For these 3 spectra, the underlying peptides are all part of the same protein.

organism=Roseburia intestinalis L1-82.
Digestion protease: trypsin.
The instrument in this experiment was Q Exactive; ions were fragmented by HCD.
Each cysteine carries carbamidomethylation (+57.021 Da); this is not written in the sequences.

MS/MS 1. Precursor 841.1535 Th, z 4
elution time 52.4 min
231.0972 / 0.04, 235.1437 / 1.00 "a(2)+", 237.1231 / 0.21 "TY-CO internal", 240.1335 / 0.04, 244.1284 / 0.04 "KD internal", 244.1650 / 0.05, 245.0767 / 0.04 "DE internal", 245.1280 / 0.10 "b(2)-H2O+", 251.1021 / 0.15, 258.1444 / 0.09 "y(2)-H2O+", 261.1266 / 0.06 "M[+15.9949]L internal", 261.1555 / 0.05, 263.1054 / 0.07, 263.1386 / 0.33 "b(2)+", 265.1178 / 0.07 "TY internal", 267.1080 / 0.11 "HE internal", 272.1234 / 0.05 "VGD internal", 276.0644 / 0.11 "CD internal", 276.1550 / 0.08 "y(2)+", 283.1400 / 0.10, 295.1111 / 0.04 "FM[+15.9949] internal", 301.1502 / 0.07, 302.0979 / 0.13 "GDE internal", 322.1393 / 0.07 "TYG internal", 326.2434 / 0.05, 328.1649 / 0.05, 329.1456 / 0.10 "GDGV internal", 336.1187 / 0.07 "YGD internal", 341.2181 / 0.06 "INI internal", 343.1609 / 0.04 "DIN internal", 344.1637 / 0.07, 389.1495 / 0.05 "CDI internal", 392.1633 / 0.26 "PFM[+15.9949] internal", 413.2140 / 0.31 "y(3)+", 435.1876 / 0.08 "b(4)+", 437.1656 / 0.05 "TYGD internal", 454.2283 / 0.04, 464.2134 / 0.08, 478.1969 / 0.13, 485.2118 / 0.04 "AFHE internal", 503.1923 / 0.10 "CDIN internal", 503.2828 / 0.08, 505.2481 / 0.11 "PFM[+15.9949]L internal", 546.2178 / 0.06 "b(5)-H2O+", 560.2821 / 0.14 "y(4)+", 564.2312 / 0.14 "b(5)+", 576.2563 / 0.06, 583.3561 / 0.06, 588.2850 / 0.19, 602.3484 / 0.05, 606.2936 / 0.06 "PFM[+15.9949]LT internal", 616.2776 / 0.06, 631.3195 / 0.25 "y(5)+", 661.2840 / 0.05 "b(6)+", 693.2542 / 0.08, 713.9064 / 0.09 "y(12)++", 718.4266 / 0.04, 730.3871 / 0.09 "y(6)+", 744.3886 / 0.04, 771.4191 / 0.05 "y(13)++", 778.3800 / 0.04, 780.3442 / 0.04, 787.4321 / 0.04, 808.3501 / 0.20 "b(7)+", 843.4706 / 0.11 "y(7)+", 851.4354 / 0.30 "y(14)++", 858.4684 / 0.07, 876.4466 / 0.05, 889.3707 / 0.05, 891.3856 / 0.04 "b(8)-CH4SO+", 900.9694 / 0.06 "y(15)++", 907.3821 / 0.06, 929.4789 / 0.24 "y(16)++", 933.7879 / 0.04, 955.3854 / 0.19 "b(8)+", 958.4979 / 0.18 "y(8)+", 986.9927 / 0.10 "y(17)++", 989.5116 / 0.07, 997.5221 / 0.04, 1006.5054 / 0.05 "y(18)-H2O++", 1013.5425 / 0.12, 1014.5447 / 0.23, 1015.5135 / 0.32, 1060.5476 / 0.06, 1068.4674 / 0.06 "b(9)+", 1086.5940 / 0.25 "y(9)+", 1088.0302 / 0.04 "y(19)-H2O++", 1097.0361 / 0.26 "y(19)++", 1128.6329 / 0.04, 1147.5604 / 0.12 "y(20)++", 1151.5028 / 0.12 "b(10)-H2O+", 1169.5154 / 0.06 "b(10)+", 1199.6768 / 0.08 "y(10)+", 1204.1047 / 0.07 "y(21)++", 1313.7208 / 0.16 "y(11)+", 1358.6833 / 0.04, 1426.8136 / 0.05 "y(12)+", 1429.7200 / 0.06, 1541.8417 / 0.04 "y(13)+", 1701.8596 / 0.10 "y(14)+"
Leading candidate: YVGDEPFM[+15.9949]LTYGDGVCDINIKDLVAFHEK
Probability: 0.99
Lower-ranked matches: nothing close

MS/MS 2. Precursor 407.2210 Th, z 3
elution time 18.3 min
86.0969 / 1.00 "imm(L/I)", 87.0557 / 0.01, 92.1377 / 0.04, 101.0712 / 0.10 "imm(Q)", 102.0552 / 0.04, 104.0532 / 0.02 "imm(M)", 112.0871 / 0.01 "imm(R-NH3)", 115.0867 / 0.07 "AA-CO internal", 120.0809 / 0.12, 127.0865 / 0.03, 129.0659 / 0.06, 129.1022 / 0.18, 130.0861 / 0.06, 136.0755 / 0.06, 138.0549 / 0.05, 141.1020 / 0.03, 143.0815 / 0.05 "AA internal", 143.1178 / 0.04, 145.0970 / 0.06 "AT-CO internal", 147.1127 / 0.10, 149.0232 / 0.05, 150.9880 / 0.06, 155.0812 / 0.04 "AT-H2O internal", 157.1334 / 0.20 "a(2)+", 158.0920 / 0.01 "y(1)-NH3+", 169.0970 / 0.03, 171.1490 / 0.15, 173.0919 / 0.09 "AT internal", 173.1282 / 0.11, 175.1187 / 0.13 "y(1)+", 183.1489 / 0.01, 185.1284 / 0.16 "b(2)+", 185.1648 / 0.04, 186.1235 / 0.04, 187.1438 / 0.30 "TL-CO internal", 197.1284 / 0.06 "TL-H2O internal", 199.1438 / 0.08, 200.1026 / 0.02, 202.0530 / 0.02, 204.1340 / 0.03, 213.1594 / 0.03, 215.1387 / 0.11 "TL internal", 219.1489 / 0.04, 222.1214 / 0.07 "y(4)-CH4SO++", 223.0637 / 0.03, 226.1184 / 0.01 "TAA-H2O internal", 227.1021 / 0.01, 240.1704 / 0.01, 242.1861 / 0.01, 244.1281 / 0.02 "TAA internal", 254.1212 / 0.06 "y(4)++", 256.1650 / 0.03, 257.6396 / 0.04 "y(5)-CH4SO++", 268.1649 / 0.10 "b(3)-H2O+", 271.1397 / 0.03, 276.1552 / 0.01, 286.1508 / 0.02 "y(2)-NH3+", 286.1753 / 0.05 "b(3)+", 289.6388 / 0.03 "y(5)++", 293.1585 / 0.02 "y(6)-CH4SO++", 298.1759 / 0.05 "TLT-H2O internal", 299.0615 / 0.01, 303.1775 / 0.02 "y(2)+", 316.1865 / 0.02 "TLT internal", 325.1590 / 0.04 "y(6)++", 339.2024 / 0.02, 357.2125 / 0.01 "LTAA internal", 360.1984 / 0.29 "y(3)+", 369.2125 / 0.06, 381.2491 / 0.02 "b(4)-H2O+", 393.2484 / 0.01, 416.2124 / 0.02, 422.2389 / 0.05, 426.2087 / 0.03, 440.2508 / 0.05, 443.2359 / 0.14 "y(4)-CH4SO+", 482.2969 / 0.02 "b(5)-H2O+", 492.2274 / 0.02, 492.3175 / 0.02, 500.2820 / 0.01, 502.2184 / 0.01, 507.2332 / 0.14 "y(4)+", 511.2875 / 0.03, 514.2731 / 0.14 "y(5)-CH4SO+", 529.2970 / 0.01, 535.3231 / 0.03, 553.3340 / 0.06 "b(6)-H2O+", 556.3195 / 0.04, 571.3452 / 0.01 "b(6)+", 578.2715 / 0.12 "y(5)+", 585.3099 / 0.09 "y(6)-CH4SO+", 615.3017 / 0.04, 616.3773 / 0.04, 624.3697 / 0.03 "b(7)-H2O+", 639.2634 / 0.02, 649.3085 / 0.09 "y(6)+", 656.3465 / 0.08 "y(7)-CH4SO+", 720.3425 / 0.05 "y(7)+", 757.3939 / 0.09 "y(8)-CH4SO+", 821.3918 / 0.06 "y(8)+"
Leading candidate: IATLTAAAM[+15.9949]GQR
Probability: 0.99
Lower-ranked matches: nothing close

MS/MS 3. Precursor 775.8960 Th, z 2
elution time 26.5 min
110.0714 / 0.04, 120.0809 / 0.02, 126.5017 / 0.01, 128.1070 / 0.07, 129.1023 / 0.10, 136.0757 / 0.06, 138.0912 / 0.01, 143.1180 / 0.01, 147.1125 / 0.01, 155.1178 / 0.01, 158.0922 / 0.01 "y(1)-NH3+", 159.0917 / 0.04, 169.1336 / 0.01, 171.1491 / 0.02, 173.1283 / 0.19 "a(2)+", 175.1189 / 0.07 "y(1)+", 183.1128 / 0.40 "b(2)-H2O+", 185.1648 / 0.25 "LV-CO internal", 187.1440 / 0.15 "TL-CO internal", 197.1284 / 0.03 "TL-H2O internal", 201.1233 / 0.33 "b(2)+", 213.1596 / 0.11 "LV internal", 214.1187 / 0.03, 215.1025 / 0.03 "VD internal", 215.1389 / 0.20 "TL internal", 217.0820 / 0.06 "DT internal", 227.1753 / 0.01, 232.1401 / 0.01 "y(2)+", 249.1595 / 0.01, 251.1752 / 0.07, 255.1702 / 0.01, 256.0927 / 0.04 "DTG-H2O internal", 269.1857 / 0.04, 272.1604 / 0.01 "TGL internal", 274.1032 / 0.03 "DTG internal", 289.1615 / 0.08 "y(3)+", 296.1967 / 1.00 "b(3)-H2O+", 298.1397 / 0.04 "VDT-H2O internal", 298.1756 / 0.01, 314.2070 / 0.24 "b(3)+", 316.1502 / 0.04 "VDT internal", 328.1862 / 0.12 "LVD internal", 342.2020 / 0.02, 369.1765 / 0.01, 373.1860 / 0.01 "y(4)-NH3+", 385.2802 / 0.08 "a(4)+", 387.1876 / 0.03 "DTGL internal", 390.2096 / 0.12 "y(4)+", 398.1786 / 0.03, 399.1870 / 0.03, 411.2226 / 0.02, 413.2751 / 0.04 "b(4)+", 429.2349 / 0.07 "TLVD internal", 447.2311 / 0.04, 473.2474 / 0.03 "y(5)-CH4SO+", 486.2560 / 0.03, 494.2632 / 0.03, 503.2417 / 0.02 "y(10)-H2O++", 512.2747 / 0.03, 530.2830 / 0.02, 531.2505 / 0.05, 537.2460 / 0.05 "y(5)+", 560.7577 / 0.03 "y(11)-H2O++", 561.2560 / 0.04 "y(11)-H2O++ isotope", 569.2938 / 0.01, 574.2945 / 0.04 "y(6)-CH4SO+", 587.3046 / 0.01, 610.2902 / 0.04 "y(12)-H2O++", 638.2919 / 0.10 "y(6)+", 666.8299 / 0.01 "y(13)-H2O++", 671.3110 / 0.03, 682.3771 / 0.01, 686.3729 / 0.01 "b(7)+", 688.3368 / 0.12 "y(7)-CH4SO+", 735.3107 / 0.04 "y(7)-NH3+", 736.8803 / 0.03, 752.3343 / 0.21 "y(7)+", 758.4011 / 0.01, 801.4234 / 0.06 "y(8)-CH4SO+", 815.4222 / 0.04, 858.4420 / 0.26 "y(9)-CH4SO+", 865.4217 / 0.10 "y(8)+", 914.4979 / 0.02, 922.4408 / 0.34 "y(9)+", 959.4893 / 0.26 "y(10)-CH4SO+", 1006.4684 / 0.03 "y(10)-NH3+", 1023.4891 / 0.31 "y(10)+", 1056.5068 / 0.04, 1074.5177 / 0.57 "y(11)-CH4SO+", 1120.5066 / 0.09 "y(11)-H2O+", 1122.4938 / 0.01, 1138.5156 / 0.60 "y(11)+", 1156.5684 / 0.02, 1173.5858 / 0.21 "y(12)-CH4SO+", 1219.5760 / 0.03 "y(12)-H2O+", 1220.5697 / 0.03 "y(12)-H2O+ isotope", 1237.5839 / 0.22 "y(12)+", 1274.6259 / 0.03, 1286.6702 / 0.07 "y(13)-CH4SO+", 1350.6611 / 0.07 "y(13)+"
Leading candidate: VTLVDTGLNTM[+15.9949]TGGR
Probability: 0.99
Lower-ranked matches: nothing close

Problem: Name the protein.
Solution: Glucose-1-phosphate cytidylyltransferase (rfbF, C7G9D9).

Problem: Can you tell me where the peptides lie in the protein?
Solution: VTLVDTGLNTMTGGR (96-110), YVGDEPFMLTYGDGVCDINIKDLVAFHEK (117-145), IATLTAAAMGQR (149-160).

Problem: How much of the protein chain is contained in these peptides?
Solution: The sequence coverage is 56 of 258 residues, equal to 22%.